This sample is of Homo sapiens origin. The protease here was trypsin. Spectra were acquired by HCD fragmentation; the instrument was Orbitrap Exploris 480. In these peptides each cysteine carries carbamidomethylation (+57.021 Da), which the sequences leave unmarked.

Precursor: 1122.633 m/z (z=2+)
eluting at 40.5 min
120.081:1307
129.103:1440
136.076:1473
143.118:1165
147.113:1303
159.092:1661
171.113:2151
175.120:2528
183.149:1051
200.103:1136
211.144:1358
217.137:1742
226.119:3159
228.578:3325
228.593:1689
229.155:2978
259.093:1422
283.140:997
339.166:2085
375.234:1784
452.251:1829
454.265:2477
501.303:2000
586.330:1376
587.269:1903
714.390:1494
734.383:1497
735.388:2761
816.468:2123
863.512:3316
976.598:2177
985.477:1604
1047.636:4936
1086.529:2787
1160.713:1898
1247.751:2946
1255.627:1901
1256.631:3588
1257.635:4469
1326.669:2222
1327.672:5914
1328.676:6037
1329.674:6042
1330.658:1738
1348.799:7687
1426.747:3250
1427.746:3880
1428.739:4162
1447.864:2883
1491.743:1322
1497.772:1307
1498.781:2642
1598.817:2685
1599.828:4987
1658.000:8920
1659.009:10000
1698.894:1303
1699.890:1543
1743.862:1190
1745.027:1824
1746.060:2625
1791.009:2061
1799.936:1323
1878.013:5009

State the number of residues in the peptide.
It has 22 residues.

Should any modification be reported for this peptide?
No, nothing to report.

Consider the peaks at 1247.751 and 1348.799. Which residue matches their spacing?
The step is 101.048; threonine (T) has residue mass 101.048 and matches it.

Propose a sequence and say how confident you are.
  GLEEASPLVTSIALGRPVPQPL 0.99

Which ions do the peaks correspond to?
229.155 (y2+) | 454.265 (y4+) | 863.512 (y8+) | 976.598 (y9+) | 1047.636 (y10+) | 1160.713 (y11+) | 1247.751 (y12+) | 1348.799 (y13+) | 1447.864 (y14+) | 1658.000 (y16+) | 1745.027 (y17+) | 171.113 (b2+) | 587.269 (b6+) | 1791.009 (b18+) | 211.144 (y2-H2O+) | 143.118 (a2+) | 1659.009 (y16+ 13C)

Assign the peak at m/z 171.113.
For m/z 171.113, the assignment is b2+: the first 2 residues (GL), charge 1+.

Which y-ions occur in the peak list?
y2, y4, y8, y9, y10, y11, y12, y13, y14, y16 and y17.

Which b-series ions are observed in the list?
b2, b6 and b18.

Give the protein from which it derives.
3'-5' exoribonuclease HELZ2 (HELZ2, Q9BYK8), residues 2356 to 2377.